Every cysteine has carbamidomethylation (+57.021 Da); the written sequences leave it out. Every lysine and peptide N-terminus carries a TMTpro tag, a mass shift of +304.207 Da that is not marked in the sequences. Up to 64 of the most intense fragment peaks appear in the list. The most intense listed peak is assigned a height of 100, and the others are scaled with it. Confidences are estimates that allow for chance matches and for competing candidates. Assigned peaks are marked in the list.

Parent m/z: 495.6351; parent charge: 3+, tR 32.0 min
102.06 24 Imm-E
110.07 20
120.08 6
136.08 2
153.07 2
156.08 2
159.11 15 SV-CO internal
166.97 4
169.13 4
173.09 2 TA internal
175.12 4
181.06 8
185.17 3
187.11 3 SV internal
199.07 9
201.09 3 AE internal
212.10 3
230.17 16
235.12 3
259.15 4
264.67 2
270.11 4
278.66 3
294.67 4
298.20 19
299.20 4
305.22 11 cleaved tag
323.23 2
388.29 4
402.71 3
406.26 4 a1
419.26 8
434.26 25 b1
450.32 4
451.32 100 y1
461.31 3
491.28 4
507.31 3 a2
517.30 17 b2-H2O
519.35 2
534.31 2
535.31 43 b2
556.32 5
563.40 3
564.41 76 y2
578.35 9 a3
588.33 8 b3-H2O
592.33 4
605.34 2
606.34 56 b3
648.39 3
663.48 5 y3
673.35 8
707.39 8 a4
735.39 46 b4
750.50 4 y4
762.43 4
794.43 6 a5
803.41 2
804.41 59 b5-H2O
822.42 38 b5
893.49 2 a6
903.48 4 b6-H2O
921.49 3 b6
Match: ETAESVLK (very high)
Modified residues: only the fixed ones | Elemental formula: C53[13C]14H115N11[15N]4O21 | Mass error: +6.2 ppm | Share of listed intensity explained: 75% | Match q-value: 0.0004 | Protein: Heat shock 70 kDa protein 4 (Hspa4, Q61316) | Location: 127-134 | Order taken from the database: none

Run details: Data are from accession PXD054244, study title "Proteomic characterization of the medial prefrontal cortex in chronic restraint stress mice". The biological source of the sample is Mus musculus. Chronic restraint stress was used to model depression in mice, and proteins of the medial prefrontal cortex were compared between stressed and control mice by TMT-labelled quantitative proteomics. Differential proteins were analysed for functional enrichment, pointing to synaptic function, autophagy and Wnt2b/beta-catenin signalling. Sample details: material: medial prefrontal cortex. Cleaved with trypsin. Spectra were acquired on Orbitrap Fusion Lumos.